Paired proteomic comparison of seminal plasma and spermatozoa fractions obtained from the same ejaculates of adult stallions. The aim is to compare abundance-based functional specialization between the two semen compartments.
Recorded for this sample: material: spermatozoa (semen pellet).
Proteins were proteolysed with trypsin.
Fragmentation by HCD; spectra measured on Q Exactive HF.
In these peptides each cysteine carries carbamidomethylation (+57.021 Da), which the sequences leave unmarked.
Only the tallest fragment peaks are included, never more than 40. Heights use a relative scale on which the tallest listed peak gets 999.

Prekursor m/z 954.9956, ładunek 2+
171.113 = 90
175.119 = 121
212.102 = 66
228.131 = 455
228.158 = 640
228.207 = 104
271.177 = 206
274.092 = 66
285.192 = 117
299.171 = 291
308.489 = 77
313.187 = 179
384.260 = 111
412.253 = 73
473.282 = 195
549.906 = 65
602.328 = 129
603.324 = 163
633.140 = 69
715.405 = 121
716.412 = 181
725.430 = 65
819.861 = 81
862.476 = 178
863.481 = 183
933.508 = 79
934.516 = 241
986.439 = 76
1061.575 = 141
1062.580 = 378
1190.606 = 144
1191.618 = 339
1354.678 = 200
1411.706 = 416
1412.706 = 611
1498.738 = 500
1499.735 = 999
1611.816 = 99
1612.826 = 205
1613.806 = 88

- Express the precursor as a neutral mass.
  1907.977 Da. Working: subtract the proton mass 1.00728 from the m/z, then multiply by 2.

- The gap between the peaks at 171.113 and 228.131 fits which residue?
  Observed 57.018, residue mass 57.021, matched to glycine (G).

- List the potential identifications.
  VAGALSGYEQAFLEAVQR
Est. probability: 0.99

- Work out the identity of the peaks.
  228.131 [b3] | 299.171 [b4] | 271.177 [a4] | 473.282 [y4] | 863.481 [y7 iso1] | 313.187 [int(AGAL)] | 862.476 [y7] | 1190.606 [y10] | 1061.575 [y9] | 602.328 [y5] | 715.405 [y6] | 175.119 [y1] | 384.260 [a5] | 171.113 [b2] | 933.508 [y8] | 412.253 [b5]

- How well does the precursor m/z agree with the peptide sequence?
  Computed m/z 954.9943, giving +1.3 ppm error.